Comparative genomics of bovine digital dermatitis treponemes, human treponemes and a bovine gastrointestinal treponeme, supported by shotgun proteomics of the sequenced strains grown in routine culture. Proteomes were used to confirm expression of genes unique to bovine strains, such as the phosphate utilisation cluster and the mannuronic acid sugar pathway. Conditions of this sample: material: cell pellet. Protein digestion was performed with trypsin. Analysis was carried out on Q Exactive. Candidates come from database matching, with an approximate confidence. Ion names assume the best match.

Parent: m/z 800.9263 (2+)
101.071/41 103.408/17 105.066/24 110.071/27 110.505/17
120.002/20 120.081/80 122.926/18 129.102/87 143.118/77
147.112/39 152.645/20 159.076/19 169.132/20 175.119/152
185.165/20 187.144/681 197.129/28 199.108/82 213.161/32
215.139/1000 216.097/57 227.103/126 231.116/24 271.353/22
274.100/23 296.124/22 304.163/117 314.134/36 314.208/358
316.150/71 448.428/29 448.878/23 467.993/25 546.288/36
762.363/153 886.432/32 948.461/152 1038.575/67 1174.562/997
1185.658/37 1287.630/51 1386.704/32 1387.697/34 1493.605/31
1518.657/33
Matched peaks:
b2: 215.14
y10: 1174.56
a2: 187.14
b3: 314.21
y6: 762.36
y1: 175.12
y8: 948.46
internal-PE: 227.10
y2: 304.16
internal-PE-CO: 199.11
internal-ESV: 316.15
y11: 1287.63
y4: 546.29
internal-PES: 314.13
y12 iso1: 1387.70
y12: 1386.70
internal-IV: 213.16
b2-H2O: 197.13
internal-PES-H2O: 296.12
internal-IV-CO: 185.17
Possible peptides:
1. TIVLPESVSEIEER [0.99]
Mods: none; Molecular formula: C69H117N17O26; Precursor mass error: +1.5 ppm; Intensity explained: 82%; Neutral mass: 1599.838 Da